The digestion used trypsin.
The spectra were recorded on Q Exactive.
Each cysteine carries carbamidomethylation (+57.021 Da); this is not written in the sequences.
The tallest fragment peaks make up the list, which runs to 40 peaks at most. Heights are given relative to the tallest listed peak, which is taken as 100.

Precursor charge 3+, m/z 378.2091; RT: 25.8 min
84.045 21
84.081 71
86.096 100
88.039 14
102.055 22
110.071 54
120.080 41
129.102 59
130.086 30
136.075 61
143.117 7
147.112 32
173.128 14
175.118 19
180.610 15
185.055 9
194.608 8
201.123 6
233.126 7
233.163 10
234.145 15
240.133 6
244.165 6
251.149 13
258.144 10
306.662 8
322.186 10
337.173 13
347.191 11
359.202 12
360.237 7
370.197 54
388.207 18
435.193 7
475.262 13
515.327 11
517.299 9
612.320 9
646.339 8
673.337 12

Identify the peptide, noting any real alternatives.
  HIHVEGIAEK (very high)

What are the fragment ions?
84.045 immonium E-18, 84.081 immonium K-17, 86.096 immonium L/I, 102.055 immonium E, 110.071 immonium H, 129.102 y1-18, 130.086 y1-17, 147.112 y1, 194.608 b3^2+, 251.149 b2, 258.144 y2-18, 337.173 b6^2+, 347.191 y3, 370.197 b3-18, 388.207 b3, 517.299 y5, 646.339 y6, 673.337 b6